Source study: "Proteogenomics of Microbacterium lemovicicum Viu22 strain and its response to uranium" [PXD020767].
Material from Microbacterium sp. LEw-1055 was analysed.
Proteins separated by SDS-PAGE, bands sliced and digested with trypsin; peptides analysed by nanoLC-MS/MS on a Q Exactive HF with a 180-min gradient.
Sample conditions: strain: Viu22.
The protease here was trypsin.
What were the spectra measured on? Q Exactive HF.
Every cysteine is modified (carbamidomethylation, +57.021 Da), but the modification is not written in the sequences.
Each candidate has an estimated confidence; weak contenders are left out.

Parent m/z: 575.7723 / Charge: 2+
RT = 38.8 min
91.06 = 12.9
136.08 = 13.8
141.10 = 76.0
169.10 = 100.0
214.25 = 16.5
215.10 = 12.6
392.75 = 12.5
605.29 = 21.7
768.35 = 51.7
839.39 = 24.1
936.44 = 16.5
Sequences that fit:
* VDPAYDEVSR (prob. 90%)
Modified residues: none | Calculated mass: 1149.5302 Da | Mass error: -0.1 ppm | Share of listed intensity explained: 39% | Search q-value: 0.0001 | Residues whose order the peaks leave open: V1-D2, D6-R10
Fragment assignments: 605.29 is y5 | 768.35 is y6 | 839.39 is y7 | 936.44 is y8 | 215.10 is b2 | 136.08 is imm Y